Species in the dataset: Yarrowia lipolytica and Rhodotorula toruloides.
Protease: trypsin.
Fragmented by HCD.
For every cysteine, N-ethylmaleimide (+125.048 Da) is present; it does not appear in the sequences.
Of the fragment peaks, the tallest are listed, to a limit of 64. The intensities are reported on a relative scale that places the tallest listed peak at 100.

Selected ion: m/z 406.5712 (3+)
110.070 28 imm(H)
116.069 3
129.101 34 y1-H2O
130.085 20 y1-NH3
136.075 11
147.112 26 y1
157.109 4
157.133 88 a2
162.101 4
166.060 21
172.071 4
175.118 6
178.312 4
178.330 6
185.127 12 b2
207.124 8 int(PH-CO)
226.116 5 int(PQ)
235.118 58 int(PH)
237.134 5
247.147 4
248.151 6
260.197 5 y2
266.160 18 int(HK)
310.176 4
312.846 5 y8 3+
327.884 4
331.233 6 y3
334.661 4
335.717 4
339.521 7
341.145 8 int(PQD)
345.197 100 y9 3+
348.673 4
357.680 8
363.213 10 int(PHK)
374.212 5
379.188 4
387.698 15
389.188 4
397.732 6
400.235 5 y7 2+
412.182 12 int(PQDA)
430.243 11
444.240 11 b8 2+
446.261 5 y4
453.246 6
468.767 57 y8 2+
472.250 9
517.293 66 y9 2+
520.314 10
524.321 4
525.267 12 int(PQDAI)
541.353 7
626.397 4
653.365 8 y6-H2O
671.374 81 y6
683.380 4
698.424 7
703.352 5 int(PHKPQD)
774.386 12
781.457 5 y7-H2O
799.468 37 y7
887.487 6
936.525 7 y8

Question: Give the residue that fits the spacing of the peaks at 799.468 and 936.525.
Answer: The gap amounts to 137.057; the matching residue is histidine (H) at residue mass 137.059.

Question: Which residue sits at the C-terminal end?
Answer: Lysine (K).

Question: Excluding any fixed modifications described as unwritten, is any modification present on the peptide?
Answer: None.

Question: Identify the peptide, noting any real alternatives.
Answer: ALPHKPQDAIK
Confidence: firm, 99%
Runners-up: none in contention